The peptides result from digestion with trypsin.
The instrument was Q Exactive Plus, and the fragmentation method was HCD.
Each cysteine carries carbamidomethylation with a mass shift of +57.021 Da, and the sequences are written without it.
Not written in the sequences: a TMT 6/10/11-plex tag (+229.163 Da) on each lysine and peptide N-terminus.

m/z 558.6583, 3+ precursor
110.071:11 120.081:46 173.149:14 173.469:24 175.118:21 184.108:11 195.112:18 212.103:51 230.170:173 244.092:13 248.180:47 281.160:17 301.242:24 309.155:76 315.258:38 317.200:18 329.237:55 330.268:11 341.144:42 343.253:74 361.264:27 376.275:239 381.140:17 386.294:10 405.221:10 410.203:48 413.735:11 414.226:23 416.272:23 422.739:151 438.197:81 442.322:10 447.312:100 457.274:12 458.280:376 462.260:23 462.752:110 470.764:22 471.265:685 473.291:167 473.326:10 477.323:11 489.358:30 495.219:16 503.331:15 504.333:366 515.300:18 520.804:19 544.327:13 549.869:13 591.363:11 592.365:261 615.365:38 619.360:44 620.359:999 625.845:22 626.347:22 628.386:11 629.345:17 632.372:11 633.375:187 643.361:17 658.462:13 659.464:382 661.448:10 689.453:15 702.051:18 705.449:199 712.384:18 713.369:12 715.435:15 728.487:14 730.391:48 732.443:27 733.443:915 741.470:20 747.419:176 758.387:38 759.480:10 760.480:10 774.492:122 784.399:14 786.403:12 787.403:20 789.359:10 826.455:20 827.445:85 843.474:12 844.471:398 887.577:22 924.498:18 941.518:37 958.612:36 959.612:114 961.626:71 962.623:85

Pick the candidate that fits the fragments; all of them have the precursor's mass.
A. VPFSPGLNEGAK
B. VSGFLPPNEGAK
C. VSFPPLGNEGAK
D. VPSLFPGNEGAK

VSGFLPPNEGAK, option B. Matched fragment ions of the b and y series: 6 for A, 14 for B, 7 for C and 6 for D.

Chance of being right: 99%
Identified fragments: y1 at 376.275 | y2 at 447.312 | y3 at 504.333 | y4 at 633.375 | y5 at 747.419 | y6 at 844.471 | y6²⁺ at 422.739 | y7 at 941.518 | y7²⁺ at 471.265 | b1 at 329.237 | b2 at 416.272 | b3 at 473.291 | b4 at 620.359 | b5 at 733.443 | y4-H2O at 615.365 | y5-NH3 at 730.391 | y6-H2O at 826.455 | y6-NH3 at 827.445 | y6-H2O²⁺ at 413.735 | y6-NH3²⁺ at 414.226 | y7-NH3 at 924.498 | y7-H2O²⁺ at 462.260 | y7-NH3²⁺ at 462.752 | b5-H2O at 715.435 | a1 at 301.242 | a4 at 592.365 | a5 at 705.449 | int. PN-CO at 184.108 | int. PP at 195.112 | int. PN at 212.103 | int. NE at 244.092 | int. PPN at 309.155 | int. PNE at 341.144 | int. PPNE at 438.197 | int. PPNEG at 495.219 | F immonium at 120.081 | tag ion at 230.170